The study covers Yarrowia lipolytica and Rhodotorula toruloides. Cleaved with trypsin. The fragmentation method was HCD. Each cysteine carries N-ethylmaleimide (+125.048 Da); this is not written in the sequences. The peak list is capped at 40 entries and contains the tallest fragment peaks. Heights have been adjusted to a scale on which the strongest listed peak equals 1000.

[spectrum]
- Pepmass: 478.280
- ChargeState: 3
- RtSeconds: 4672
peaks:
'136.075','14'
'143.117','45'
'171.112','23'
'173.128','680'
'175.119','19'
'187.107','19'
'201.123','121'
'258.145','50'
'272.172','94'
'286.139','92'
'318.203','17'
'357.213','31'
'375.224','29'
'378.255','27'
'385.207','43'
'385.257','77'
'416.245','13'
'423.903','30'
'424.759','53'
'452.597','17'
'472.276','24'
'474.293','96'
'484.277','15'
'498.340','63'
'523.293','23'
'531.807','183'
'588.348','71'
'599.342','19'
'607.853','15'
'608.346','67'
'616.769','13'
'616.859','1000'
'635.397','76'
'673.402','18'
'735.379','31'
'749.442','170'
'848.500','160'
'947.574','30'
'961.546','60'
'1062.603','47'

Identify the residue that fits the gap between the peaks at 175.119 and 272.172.
The observed gap, 97.053, agrees with the residue mass of proline (P), 97.053.

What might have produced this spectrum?
SLGLDVVNHILPR
Reliability: 0.99
Alternative assignments: -

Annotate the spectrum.
int LG-CO = 143.12, int LG = 171.11, a2 = 173.13, y1 = 175.12, b2 = 201.12, b3 = 258.15, y2 = 272.17, int GLD = 286.14, y5++ = 318.20, y6++ = 375.22, int GLDV = 385.21, y3 = 385.26, y7-NH3++ = 416.25, y7++ = 424.76, precursor-H2O+++ = 472.28, y8++ = 474.29, y4 = 498.34, y9-NH3++ = 523.29, y9++ = 531.81, y10++ = 588.35, y11-H2O++ = 607.85, y11-NH3++ = 608.35, y11++ = 616.86, y5 = 635.40, y12++ = 673.40, y6 = 749.44, y8 = 947.57, y9 = 1062.60

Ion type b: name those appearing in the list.
b2 and b3.